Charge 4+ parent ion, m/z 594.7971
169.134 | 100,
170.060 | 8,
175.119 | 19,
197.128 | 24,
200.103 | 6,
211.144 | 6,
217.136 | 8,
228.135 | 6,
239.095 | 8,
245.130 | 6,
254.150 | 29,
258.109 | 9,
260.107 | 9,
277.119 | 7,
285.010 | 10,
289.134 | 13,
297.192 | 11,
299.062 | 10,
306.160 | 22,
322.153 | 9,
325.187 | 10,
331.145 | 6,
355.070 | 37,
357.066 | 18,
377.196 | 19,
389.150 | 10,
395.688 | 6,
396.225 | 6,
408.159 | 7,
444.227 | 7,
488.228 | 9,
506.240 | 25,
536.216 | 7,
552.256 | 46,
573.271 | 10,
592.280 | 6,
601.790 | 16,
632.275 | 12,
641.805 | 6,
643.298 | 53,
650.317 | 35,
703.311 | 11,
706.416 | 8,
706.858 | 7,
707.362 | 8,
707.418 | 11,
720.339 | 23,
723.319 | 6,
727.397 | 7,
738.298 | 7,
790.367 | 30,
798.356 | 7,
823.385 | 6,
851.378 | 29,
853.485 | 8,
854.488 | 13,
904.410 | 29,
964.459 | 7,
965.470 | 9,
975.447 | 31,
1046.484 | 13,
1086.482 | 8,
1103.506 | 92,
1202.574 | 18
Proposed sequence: LAMQEFMILPVGAANFHEAMR
Conf.: near certain
Modifications: none; Elemental formula: C106H166N28O28S3; Monoisotopic mass: 2375.1588 Da; Precursor error: +0.2 ppm; Backbone bonds with an ion: 17 of 20; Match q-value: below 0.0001; Observed mass: 2375.159 Da
Assignments: 175.119 is y1 +R, 306.160 is y2 +M, 377.196 is y3 +A, 506.240 is y4 +E, 643.298 is y5 +H, 322.153 is y5++, 790.367 is y6 +F, 395.688 is y6++, 904.410 is y7 +N, 975.447 is y8 +A, 488.228 is y8++, 1046.484 is y9 +A, 1103.506 is y10 +G, 552.256 is y10++, 1202.574 is y11 +V, 601.790 is y11++, 650.317 is y12++ +P, 706.858 is y13++ +L, 444.227 is b4, 573.271 is b5 +E, 720.339 is b6 +F, 851.378 is b7 +M, 964.459 is b8 +I, 289.134 is y2-NH3, 1086.482 is y10-NH3, 641.805 is y12-NH3++, 703.311 is b6-NH3, 823.385 is a7, 169.134 is int(PV-CO), 197.128 is int(PV), 200.103 is int(GAA), 211.144 is int(LP), 217.136 is int(MI-CO), 228.135 is int(VGA), 245.130 is int(MI), 254.150 is int(PVG), 258.109 is int(QE), 260.107 is int(MQ), 277.119 is int(EF), 325.187 is int(PVGA), 331.145 is int(AMQ), 389.150 is int(MQE), 396.225 is int(PVGAA), 408.159 is int(EFM), 536.216 is int(MQEF), 707.362 is y13++ isotope

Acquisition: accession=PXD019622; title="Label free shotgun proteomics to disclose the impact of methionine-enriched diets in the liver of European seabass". Material from Dicentrarchus labrax was analysed. Experimental condition: material: liver; time: 85 days of feeding. The proteins had been digested by trypsin. The mass spectrometer used for acquisition was Q Exactive.